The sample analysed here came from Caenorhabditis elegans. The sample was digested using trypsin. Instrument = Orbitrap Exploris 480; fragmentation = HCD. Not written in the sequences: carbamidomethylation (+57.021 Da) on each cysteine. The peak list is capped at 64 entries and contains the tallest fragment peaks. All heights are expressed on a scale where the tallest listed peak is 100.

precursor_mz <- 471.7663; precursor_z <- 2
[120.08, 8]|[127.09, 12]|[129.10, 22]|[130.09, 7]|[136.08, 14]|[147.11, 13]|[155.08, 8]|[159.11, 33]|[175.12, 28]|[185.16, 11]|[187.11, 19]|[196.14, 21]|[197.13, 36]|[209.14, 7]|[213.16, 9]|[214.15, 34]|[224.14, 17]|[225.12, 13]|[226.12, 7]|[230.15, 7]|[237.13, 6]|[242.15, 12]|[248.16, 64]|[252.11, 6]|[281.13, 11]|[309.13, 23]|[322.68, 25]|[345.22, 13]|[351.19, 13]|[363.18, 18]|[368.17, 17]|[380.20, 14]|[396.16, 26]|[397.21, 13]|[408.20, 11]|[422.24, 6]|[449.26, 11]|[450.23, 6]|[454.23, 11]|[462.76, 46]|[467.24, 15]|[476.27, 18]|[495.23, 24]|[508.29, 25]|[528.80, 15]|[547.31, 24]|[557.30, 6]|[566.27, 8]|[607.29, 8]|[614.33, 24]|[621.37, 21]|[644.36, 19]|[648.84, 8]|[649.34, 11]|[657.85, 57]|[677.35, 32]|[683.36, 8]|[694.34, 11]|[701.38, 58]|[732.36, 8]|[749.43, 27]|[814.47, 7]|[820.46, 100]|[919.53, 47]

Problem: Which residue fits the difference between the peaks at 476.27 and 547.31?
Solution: Delta = 71.04; match: alanine (A) (residue mass 71.04).

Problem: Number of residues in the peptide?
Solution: It has 9 residues.

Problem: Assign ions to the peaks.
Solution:
ion	m/z
y1	147.11
y2	248.16
y3	363.18
y4	476.27
y5	547.31
y6	644.36
y6++	322.68
y7	701.38
y7++	351.19
y8	814.47
b2	242.15
y1-H2O	129.10
y1-NH3	130.09
y2-H2O	230.15
y7-H2O	683.36
b2-H2O	224.14
b2-NH3	225.12
b7-H2O	677.35
a2	214.15
precursor-H2O++	462.76
int. GPA	226.12
int. PALD	397.21

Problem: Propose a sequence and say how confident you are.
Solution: QLGPALDTK (confidence 0.99)